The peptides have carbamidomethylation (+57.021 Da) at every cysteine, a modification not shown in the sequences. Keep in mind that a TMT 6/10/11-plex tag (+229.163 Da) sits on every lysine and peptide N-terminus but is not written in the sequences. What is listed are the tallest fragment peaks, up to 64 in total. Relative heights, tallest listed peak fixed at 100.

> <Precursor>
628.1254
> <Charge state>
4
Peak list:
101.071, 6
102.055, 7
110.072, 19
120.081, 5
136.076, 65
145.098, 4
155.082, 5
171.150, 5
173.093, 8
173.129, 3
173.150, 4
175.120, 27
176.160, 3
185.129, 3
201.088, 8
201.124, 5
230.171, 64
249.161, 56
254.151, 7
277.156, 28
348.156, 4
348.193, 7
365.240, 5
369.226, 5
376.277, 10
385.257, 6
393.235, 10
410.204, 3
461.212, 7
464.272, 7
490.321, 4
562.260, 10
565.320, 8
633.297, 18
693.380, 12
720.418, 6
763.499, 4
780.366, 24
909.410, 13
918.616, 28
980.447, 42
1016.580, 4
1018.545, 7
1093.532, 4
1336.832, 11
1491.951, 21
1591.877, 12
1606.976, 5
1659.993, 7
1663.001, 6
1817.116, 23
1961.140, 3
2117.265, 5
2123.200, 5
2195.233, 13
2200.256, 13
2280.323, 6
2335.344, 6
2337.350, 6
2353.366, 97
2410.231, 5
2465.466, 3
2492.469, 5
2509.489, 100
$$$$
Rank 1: YATQPLDKTDAKNK, 0.99
PTMs: only the fixed ones; Chemical formula: C101[13C]16H193N23[15N]4O32; Precursor mass error: +0.1 ppm; Bonds covered: 9 of 13; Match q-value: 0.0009; Protein: Transcription factor 20 (TCF20, Q9UGU0); Position in protein: 1616-1629
Peak identities:
101.071 imm Q
136.076 imm Y
230.171 tag ion
365.240 a1
376.277 y1
393.235 b1
464.272 b2
490.321 y2
565.320 b3
693.380 b4
918.616 y4
1018.545 b7
1491.951 y7
1591.877 b10
1606.976 y8
1817.116 y10
2117.265 y13
2509.489 parent

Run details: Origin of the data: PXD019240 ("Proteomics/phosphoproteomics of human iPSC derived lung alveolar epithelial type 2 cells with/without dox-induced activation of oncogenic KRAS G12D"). Sample organism: Homo sapiens. Conditions of this sample: strain: iPSC line with NKX2-1 GFP and SFTPC tdTomato reporters; material: iPSC-derived alveolar epithelial type 2 cells; genotype: doxycycline-inducible KRAS G12D in AAVS1; extract: whole proteome; tmt mix: doxycycline vs vehicle. The digesting enzyme was trypsin. Instrument of acquisition: Q Exactive HF-X. Fragment m/z values are singly charged equivalents where a charge could be assigned, and as recorded otherwise.